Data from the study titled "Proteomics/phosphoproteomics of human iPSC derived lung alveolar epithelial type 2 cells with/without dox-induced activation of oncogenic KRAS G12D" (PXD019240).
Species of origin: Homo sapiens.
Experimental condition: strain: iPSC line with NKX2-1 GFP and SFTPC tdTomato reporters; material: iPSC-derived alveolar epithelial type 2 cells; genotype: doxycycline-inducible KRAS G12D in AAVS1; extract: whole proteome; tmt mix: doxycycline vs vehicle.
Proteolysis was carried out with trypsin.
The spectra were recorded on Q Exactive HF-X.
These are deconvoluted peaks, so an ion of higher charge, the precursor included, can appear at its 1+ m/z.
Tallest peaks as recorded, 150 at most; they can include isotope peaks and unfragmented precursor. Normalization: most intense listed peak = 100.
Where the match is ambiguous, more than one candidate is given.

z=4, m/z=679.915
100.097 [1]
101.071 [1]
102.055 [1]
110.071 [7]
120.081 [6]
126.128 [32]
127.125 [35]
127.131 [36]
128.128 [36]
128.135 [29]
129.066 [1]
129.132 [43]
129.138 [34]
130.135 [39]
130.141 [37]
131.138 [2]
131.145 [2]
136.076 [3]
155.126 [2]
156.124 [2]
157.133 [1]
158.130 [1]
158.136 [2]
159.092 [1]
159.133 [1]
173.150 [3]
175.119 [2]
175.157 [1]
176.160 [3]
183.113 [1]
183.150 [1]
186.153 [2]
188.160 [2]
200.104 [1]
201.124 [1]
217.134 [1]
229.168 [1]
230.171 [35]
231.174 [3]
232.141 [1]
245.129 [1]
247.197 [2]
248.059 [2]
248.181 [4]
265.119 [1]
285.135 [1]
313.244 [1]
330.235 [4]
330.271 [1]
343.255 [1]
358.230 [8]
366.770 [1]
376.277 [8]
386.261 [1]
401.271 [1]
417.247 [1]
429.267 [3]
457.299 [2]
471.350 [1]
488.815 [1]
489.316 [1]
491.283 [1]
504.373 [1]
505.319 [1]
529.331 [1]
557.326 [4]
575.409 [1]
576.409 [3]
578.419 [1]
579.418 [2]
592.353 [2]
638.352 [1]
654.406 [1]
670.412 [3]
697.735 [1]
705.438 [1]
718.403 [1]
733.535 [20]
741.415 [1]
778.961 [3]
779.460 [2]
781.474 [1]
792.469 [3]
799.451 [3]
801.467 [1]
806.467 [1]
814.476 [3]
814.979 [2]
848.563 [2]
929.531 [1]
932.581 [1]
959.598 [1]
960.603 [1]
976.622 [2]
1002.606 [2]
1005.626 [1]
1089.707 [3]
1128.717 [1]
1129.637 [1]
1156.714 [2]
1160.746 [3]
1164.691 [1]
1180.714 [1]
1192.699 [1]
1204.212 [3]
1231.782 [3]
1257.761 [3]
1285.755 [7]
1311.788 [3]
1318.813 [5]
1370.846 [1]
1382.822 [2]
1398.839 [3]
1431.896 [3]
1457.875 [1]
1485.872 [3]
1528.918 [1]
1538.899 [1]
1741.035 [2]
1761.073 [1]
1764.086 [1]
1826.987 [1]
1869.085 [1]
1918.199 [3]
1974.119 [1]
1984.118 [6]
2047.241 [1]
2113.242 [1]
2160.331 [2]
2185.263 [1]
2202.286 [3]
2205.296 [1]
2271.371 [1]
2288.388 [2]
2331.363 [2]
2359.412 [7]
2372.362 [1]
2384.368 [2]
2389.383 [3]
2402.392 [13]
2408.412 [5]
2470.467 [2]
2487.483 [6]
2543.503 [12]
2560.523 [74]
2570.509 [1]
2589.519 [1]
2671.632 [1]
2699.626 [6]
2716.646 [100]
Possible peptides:
1) [+229.1629]-QAQLEK[+229.1629]ELSAALQDK[+229.1629]K[+229.1629] 99%
Explained intensity: 71% | Backbone bonds with an ion: 15 of 15 | Protein match: Nuclear mitotic apparatus protein 1 (NUMA1, Q14980) | Position in protein: 359-374
Interpreted peaks:
y1 376.277
y2 733.535
y3 848.563
y4 976.622
y4^2 488.815
y5 1089.707
y6 1160.746
y7 1231.782
y8 1318.813
y9 1431.896
y11 1918.199
y11^2 959.598
y12 2047.241
y13 2160.331
y14 2288.388
y15 2359.412
b1 358.230
b2 429.267
b3 557.326
b4 670.412
b5 799.451
b6 1156.714
b7 1285.755
b8 1398.839
b9 1485.872
b10^2 778.961
b11^2 814.476
b12 1741.035
b13 1869.085
b14 1984.118
y14-NH3 2271.371
b10-H2O 1538.899
a1 330.235
a2 401.271
a3 529.331
a6 1128.717
a7 1257.761
a8 1370.846
a9 1457.875
prec 2716.646
imm(Q) 101.071
imm(E) 102.055
whole tag 230.171
reporter 126.128
reporter 127.125
reporter 127.131
reporter 128.128
reporter 128.135
reporter 129.132
reporter 129.138
reporter 130.135
reporter 130.141
reporter 131.138
reporter 131.145
whole tag M+1 231.174
y4^2 M+1 489.316
b10^2 M+1 779.460
b11^2 M+1 814.979